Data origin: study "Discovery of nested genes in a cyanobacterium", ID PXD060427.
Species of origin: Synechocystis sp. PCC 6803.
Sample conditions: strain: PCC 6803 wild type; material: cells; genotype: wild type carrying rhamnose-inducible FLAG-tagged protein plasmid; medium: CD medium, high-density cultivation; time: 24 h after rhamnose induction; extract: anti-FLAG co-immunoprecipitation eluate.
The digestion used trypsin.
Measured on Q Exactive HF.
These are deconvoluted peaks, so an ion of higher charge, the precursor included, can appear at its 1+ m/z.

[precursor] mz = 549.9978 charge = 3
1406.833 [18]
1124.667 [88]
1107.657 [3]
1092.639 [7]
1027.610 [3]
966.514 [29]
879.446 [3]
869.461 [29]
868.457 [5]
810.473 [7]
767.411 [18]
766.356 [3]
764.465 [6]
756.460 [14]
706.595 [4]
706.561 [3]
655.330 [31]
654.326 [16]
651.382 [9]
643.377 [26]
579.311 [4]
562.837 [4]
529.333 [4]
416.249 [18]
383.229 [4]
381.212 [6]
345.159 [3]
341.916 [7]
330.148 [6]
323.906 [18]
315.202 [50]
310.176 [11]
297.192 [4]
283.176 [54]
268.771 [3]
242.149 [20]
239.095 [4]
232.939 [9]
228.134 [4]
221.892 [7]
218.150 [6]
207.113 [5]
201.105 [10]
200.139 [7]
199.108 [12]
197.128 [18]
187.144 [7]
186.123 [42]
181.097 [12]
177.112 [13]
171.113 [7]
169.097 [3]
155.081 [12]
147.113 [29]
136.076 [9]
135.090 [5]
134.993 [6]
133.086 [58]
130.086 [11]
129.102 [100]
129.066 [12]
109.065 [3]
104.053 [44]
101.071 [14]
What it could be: {"GALPGKPGTLLNITPAK": "very high, 99%"}
Mods: none
Formula: C75H130N20O21
Precursor mass error: -0.2 ppm
Explained intensity: 48%
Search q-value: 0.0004
Protein: Large ribosomal subunit protein uL3 (rplC, P73320)
Location: 192-208
Taxon: Synechocystis sp.
Order taken from the database: G1-A2, P4-K6, G8-L10
Explained peaks: 101.071 -> a2; 129.066 -> b2; 129.102 -> y1-H2O; 130.086 -> y1-NH3; 147.113 -> y1; 200.139 -> y2-H2O; 218.150 -> y2; 242.149 -> b3; 283.176 -> internal-PGK; 297.192 -> y3-H2O; 315.202 -> y3; 383.229 -> internal-ITPA; 416.249 -> y4; 529.333 -> y5; 562.837 -> y11²⁺; 643.377 -> y6; 756.460 -> y7; 1027.610 -> y10; 1124.667 -> y11; 1406.833 -> y14